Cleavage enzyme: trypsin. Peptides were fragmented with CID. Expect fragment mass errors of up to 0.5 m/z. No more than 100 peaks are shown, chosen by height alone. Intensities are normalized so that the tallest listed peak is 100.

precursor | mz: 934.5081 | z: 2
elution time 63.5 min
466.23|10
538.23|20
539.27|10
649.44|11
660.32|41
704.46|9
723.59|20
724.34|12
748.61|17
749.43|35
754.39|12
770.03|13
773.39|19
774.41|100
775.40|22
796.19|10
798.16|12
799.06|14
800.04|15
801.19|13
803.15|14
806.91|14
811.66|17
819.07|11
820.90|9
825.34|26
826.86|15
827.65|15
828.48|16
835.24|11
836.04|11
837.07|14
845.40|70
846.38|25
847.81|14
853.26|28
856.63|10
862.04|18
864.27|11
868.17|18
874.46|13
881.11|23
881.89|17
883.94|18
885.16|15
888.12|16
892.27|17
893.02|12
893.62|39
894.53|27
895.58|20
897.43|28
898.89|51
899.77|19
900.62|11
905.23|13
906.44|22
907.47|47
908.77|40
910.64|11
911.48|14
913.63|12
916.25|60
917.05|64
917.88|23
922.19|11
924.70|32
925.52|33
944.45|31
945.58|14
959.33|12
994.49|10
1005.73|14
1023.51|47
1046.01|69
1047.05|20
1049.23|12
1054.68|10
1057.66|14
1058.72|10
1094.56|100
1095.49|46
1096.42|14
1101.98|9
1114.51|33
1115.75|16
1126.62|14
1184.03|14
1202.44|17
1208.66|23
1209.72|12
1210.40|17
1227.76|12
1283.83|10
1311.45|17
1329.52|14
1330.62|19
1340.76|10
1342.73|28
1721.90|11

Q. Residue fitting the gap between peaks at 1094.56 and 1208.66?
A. The match is asparagine (N): gap 114.10, residue mass 114.04.

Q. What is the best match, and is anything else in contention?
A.
#1 AQAAALDLGLVANPTESVK (confident, 99%)

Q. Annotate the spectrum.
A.
y6	660.32
b8	754.39
y7	774.41
y7 13C	775.40
y8	845.40
y8 13C	846.38
y18²⁺	898.89
b10-H2O	906.44
b10-NH3	907.47
parent-H2O²⁺	925.52
y9	944.45
y9 13C	945.58
b11	1023.51
y10	1057.66
y10 13C	1058.72
b12	1094.56
b12 13C	1095.49
y11	1114.51
b13	1208.66
b13 13C	1209.72
y12	1227.76
y13	1342.73
b18	1721.90

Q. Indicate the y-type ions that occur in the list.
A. y6, y7, y8, y9, y10, y11, y12, y13 and y18.

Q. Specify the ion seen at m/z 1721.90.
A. The signal at m/z 1721.90 corresponds to b18, namely the first 18 residues (AQAAALDLGLVANPTESV), charge 1+.

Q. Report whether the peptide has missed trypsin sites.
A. No.

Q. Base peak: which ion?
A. m/z 774.41 is y7: the last 7 residues (NPTESVK), charge 1+.